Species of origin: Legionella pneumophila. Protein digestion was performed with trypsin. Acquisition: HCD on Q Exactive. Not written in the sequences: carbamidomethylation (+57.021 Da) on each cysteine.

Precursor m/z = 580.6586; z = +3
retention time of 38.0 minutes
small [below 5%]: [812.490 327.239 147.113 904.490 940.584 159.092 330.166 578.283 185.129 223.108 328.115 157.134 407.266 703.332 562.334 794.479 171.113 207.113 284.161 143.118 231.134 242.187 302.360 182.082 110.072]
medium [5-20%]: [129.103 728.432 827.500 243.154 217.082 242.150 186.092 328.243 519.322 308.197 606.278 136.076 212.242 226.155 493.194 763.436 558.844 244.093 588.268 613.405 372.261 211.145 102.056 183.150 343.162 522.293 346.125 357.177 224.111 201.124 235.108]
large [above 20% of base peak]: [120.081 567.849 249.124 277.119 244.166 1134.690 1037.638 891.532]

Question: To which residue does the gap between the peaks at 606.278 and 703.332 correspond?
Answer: Observed difference: 97.054. Matching residue: proline (P). Residue mass: 97.053.

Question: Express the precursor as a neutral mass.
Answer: The neutral mass is 1738.954 Da, from (m/z − 1.00728) × 3.

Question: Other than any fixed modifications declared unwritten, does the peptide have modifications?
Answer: No, nothing to report.

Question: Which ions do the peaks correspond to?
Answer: [(102.056, "immonium E"), (120.081, "immonium F"), (129.103, "y(1)-H2O+"), (147.113, "y(1)+"), (183.150, "int(IP-CO)"), (211.145, "int(IP)"), (217.082, "int(TD)"), (226.155, "y(2)-H2O+"), (242.150, "int(QL)"), (242.187, "int(LK)"), (244.093, "int(DQ)"), (244.166, "y(2)+"), (249.124, "a(2)+"), (277.119, "b(2)+"), (308.197, "int(IPP)"), (328.115, "int(ETD-H2O)"), (330.166, "int(TDI)"), (343.162, "int(VDQ)"), (346.125, "int(ETD)"), (357.177, "int(DQL)"), (372.261, "y(3)+"), (407.266, "int(PPLV)"), (493.194, "b(4)+"), (519.322, "y(9)++"), (522.293, "int(PPLVD)"), (558.844, "y(10)-H2O++"), (567.849, "y(10)++"), (578.283, "a(5)+"), (588.268, "b(5)-H2O+"), (606.278, "b(5)+"), (613.405, "y(5)+"), (703.332, "b(6)+"), (728.432, "y(6)+"), (827.500, "y(7)+"), (940.584, "y(8)+"), (1037.638, "y(9)+"), (1134.690, "y(10)+")]

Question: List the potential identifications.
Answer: FETDIPPLVDQLKPK
Est. probability: 0.99